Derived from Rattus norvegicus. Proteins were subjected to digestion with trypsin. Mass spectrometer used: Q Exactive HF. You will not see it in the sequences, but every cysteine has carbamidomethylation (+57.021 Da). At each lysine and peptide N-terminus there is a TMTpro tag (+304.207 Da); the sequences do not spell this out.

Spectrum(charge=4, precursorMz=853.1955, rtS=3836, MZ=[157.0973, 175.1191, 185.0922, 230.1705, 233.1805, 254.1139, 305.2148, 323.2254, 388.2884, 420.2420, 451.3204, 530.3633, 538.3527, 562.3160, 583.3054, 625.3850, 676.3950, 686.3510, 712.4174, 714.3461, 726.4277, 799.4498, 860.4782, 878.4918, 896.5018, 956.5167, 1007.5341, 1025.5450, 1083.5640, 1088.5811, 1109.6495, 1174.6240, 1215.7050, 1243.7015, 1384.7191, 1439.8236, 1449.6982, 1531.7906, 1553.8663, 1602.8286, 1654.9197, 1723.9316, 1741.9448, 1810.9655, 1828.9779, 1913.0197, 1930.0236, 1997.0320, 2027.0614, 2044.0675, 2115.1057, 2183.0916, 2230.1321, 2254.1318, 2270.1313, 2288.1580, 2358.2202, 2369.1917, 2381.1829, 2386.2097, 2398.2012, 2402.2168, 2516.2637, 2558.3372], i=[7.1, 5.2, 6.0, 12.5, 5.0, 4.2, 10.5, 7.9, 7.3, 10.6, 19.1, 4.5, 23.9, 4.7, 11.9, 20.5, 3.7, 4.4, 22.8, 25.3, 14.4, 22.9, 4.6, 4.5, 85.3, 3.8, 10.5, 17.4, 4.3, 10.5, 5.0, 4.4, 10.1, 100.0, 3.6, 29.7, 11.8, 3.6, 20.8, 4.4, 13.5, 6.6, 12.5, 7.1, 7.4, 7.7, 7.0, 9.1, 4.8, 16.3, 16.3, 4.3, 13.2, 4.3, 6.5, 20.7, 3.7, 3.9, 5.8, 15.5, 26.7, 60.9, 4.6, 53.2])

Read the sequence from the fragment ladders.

The precursor has m/z 853.1955 and charge 4+, which gives a neutral mass of 3408.753 Da.

Reading the y ions from the C-terminus, with water plus a proton (19.018) as the start:
y1 451.3204: +432.3026 = K(+304.21)
y2 538.3527: +87.0323 = S
y3 625.3850: +87.0323 = S
y4 712.4174: +87.0324 = S
y5 799.4498: +87.0324 = S
y6 896.5018: +97.0520 = P
y7 1025.5450: +129.0432 = E
The gap from the last y ion to the whole peptide (MH+) is 2384.22, which corresponds to a gap that this step does not resolve

For the b series, read from the N-terminus and start from a proton (1.007):
b1 420.2420: +419.2347 = D with the terminal +304.21
b2 583.3054: +163.0634 = Y
b3 714.3461: +131.0407 = M
b5 1243.7015: +529.3554 = a gap consistent with K(+304.21) + P
b7 1439.8236: +196.1221 = a gap consistent with P + V
b8 1553.8663: +114.0427 = N
b9 1654.9197: +101.0534 = T
b10 1741.9448: +87.0251 = S
b11 1828.9779: +87.0331 = S
b12 1930.0236: +101.0457 = T
b13 2044.0675: +114.0439 = N
b14 2115.1057: +71.0382 = A

Given the precursor mass, the b ion at 2115.1057 and the y ion at 1025.5450 break bonds that are 270.12 apart: a gap that this step does not resolve

Partial sequence: DYM[529.3554 Da][196.1221 Da]NTSSTNA[270.12 Da]EPSSSSK.

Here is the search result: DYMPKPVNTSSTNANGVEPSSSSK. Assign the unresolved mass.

529.3554 = PK[+304.2071] (calculated 529.355)
196.1221 = PV (calculated 196.121)
270.12 = NGV (calculated 270.133)
Its calculated mass is 3408.765 Da, and the precursor gives 3408.753.

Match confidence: 99%
Fragment annotation:
157.10 → internal GV
185.09 → internal PS
305.21 → intact tag
420.24 → b1
451.32 → y1
530.36 → internal PK
538.35 → y2
583.31 → b2
625.39 → y3
686.35 → a3
712.42 → y4
714.35 → b3
799.45 → y5
878.49 → y6-H2O
896.50 → y6
956.52 → b12-H2O 2+
1007.53 → y7-H2O
1025.55 → y7
1215.71 → a5
1243.70 → b5
1439.82 → b7
1553.87 → b8
1654.92 → b9
1723.93 → b10-H2O
1741.94 → b10
1810.97 → b11-H2O
1828.98 → b11
1930.02 → b12
2044.07 → b13
2115.11 → b14